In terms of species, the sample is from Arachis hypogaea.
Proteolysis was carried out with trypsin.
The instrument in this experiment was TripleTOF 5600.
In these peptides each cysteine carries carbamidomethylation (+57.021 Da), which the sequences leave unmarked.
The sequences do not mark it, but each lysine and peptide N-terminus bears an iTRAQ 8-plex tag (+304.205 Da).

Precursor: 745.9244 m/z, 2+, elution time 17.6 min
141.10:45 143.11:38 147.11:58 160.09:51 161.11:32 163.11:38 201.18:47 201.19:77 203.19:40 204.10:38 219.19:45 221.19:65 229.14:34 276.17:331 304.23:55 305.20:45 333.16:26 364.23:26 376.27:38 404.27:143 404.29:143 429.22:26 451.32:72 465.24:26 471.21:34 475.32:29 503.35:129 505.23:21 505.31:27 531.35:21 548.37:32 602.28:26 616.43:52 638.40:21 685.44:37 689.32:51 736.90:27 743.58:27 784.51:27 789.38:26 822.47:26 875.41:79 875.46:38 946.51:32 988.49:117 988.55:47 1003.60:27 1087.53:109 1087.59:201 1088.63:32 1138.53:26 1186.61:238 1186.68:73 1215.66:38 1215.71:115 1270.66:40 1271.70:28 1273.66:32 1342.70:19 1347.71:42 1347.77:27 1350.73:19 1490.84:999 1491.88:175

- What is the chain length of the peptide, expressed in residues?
  The peptide has 11 residues.

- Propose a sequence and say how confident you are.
  VVLSVSNPDTR
Reliability: secure, 99%
Alternative assignments: -

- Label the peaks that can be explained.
  276.17,y2
602.28,y5
689.32,y6
875.41,y8
988.49,y9
1087.59,y10
404.29,b1
503.35,b2
616.43,b3
1003.60,b7
1215.71,b9
429.22,y8-18^2
784.51,b5-18
1490.84,precursor